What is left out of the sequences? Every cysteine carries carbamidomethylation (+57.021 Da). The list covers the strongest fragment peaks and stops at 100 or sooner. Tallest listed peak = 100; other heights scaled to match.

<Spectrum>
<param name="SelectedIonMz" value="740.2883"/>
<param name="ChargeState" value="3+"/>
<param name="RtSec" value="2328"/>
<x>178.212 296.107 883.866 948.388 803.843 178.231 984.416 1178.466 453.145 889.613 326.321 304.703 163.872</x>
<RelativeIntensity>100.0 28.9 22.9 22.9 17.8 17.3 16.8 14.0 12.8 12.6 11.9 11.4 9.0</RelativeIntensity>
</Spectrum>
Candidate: CYECGEK[GG]GHYAYDCHR
Certainty: good, 90%
Other possibilities: none in contention
Theoretical neutral mass: 2217.8415 Da
Matched intensity: 46%
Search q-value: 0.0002
Source protein: Serine/arginine-rich splicing factor 7 (SRSF7, Q16629)
Position in protein: 106-121
Protein's organism: Homo sapiens
Measured neutral mass: 2217.843 Da
Residues the ladder does not order: C1-Y2, G5-K7, G8-H9, Y10-R16
Peak identities: 296.107 (a2), 883.866 (y13++), 948.388 (y14++), 803.843 (y12++), 984.416 (y7), 1178.466 (y9), 453.145 (b3)

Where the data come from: The sample was prepared from Homo sapiens. Conditions of this sample: strain: HEK293T; material: cells; extract: K-ε-GG ubiquitin remnant peptide enrichment. Proteins were cut into peptides with trypsin. Setup: Orbitrap Fusion Lumos, HCD.